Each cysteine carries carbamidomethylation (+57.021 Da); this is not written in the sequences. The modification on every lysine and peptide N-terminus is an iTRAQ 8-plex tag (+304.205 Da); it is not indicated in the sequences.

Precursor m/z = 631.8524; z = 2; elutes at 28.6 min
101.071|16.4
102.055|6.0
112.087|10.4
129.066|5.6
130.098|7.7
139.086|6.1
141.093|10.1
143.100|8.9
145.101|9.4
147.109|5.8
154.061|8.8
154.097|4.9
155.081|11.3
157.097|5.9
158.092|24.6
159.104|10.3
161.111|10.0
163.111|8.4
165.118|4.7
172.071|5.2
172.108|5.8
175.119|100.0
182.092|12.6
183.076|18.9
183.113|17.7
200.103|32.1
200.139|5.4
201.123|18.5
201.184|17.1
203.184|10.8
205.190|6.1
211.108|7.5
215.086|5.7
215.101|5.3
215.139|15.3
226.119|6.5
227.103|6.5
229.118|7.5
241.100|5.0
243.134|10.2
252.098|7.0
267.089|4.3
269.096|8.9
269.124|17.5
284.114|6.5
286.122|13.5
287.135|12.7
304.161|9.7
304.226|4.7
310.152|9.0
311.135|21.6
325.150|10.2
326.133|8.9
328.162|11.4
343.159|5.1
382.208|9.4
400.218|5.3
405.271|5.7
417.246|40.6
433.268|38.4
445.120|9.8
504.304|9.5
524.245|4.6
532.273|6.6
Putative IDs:
1. QAQVDLER - 0.99
Molecular formula: C46[13C]7H91N16[15N]O18 | Intensity explained: 37% | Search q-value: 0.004
Assigned peaks:
101.071 immonium Q
102.055 immonium E
112.087 immonium R-NH3
158.092 y1-NH3
175.119 y1
287.135 y2-NH3
304.161 y2
343.159 int. QVD
400.218 y3-NH3
405.271 a1
417.246 y3
433.268 b1
504.304 b2
532.273 y4

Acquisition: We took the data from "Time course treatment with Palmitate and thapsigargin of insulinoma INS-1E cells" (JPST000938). The sample comes from Rattus rattus. Sample conditions: material: INS-1E insulinoma cells; strain: INS-1E. Protein cleavage by trypsin. Spectra were recorded on LTQ Orbitrap Velos using HCD fragmentation.